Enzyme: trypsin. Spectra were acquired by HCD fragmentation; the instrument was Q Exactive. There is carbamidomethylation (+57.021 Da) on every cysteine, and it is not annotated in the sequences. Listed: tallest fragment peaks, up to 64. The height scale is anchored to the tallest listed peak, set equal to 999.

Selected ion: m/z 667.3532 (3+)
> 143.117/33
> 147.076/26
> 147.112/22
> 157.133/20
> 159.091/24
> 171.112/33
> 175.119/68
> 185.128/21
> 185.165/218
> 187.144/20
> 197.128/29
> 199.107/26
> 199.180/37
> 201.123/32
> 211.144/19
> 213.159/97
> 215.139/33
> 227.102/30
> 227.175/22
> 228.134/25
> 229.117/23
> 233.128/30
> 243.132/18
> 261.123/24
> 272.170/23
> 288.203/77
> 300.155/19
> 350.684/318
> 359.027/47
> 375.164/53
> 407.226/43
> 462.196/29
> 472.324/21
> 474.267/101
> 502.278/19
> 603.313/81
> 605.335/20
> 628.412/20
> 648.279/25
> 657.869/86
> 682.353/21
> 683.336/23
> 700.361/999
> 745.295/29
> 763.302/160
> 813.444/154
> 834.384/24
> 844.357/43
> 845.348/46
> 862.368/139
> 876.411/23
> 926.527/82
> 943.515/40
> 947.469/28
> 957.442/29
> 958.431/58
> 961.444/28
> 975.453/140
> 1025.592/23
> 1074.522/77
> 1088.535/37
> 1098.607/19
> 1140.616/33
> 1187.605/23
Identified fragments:
175.119: y1 +R
288.203: y2 +L
474.267: y4 +GE
603.313: y5 +E
700.361: y6 +P
350.684: y6 2+
813.444: y7 +L
407.226: y7 2+
926.527: y8 +L
1025.592: y9 +V
1140.616: y10 +D
213.159: b2 +VI
975.453: b8
1074.522: b9 +V
1187.605: b10 +L
682.353: y6-H2O
683.336: y6-NH3
957.442: b8-H2O
958.431: b8-NH3
185.165: a2
199.107: internal PE-CO
199.180: internal LL-CO
211.144: internal IP
215.139: internal EL-CO
227.102: internal PE
227.175: internal LL
233.128: internal PY-CO
243.132: internal EL
261.123: internal PY
300.155: internal GEL
375.164: internal PYN
462.196: internal PYNS
648.279: internal PYNSW
763.302: internal PYNSWD
159.091: imm W
Potential peptides:
* VIPYNSWDVLLPEGELR, confident, 99%
PTMs: none
Theoretical neutral mass: 1999.0415 Da
Share of listed intensity explained: 77%
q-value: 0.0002
Neutral mass: 1999.038 Da
Stretches of unproven order: V1-I2, P3-W7, G14-E15